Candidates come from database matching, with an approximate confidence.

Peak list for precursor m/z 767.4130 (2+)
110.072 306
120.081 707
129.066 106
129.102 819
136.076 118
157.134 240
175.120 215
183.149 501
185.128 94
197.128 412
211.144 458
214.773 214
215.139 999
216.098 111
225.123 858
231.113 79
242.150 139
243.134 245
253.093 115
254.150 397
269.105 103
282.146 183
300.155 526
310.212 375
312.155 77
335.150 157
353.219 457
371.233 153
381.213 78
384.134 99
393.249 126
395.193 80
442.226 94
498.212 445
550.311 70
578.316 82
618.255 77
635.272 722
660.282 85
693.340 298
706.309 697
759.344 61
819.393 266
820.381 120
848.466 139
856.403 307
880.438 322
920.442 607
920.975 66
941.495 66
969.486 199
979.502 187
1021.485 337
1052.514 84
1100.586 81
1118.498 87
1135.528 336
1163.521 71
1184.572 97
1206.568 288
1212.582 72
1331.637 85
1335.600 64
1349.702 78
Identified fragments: immonium F = 120.081, y1-H2O = 129.102, a2 = 157.134, b2 = 185.128, b3 = 242.150, y4-NH3 = 371.233, b5 = 442.226, y8 = 880.438, y9 = 979.502, y13 = 1349.702
Top candidate: AIGAELVSFEEAVAK
ID confidence: strong
PTMs: none
Calculated monoisotopic mass: 1532.8086 Da
Mass error: +1.8 ppm
Matched intensity: 18%
Backbone bonds with an ion: 5 of 14
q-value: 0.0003
From protein: D-3-phosphoglycerate dehydrogenase (LOC100841053, I1I7I4)
Residues: 261-275
Species: Brachypodium distachyon

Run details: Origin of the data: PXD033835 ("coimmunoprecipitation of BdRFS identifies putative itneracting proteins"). Sample source (organism): Brachypodium distachyon. Experimental condition: material: leaf; health: healthy; extract: co-immunoprecipitation eluate, in-gel trypsin digest. The protease here was trypsin. Measurements were performed with Q Exactive HF as the instrument. Fragment peaks have been charge-reduced to 1+ wherever their charge could be determined.